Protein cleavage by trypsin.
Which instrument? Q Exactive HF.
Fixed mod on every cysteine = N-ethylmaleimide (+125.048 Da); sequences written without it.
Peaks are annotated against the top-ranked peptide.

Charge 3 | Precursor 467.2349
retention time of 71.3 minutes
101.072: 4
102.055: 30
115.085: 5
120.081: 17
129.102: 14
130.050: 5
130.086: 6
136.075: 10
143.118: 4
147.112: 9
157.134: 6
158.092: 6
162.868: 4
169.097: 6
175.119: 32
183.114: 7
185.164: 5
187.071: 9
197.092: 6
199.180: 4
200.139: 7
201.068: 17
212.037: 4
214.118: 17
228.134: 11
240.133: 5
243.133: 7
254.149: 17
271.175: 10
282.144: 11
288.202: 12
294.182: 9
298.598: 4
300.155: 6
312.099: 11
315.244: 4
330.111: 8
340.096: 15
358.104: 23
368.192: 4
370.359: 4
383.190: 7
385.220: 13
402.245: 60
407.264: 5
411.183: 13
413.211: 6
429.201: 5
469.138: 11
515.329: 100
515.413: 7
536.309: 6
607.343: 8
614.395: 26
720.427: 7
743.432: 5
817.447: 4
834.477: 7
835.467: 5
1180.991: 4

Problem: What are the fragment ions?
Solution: y1 175.119; y2 288.202; y3 402.245; y4 515.329; y5 614.395; y6 743.432; b2 187.071; b3 300.155; b4 429.201; y1-NH3 158.092; y2-NH3 271.175; y3-NH3 385.220; b3-H2O 282.144; b4-H2O 411.183; a1 102.055; internal IN-CO 200.139; internal IN 228.134; internal IE 243.133; internal EC-CO 330.111; internal EC-H2O 340.096; internal EC 358.104

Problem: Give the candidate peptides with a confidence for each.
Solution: {"EGIECEVINLR": "firm"}
Further peaks fit a co-eluting peptide: VNLAELFK [z=2] - y1 147.112; b2 214.118; y2 294.182; y3 407.264; y4 536.309; y5 607.343; y6 720.427